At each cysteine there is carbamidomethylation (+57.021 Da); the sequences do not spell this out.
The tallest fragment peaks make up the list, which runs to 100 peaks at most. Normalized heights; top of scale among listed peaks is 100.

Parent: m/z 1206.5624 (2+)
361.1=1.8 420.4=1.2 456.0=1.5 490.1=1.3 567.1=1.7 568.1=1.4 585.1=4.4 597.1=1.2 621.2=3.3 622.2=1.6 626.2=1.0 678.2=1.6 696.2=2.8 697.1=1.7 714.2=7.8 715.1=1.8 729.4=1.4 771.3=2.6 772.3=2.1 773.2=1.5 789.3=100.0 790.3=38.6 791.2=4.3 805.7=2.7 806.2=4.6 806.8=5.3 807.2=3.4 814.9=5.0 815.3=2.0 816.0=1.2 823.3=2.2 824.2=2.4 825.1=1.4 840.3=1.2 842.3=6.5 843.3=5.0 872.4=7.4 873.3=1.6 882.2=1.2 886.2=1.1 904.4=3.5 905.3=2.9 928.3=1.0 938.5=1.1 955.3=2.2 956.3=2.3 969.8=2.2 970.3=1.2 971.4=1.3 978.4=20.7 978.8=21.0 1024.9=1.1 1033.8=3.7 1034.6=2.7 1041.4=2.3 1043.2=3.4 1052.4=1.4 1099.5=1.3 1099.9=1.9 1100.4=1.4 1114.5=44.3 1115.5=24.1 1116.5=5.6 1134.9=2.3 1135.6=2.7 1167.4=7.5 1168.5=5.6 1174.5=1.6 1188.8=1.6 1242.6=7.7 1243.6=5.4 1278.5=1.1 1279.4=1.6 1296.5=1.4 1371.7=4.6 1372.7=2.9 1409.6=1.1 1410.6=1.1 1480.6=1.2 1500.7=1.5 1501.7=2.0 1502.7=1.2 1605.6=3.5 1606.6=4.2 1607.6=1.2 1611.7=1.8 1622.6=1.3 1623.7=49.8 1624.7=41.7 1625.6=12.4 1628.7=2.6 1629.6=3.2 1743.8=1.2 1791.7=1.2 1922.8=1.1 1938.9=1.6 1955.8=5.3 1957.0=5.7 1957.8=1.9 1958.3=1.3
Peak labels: 621.2 y5 | 789.3 y7 +PA | 904.4 y8 +D | 1114.5 y10 +PL | 1242.6 y11 +K | 1371.7 y12 +E | 1628.7 y14 +QE | 814.9 y14^2 | 872.4 y15^2 +D | 1955.8 y17 +PD | 978.8 y17^2 | 1043.2 y18^2 +E | 1134.9 y20^2 +AI | 1041.4 b9 | 1623.7 b14 | 771.3 y7-H2O | 1605.6 b14-H2O | 1606.6 b14-NH3 | 622.2 y5 13C | 790.3 y7 13C | 1115.5 y10 13C | 1243.6 y11 13C | 1372.7 y12 13C | 1607.6 b14-NH3 13C | 1624.7 b14 13C | 1629.6 y14 13C | 1957.0 y17 13C
Sequence: (ac)-TAIEPDDQEEKPLDPAMESVR (secure, 99%)
Modifications: acetylation on the N-terminus; Precursor error: -2.5 ppm; Bond coverage: 11 of 20; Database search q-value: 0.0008

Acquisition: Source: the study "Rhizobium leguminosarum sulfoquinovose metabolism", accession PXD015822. In terms of species, the sample is from Rhizobium cf. leguminosarum. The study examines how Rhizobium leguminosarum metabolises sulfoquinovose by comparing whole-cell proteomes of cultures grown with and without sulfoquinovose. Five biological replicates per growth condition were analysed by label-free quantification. Recorded for this sample: material: whole cell lysate; treatment: sulfoquinovose. Proteolysis was carried out with trypsin. For these measurements the instrument was LTQ Orbitrap Elite and fragmentation was done by CID. Fragment m/z values are accurate only to about 0.5.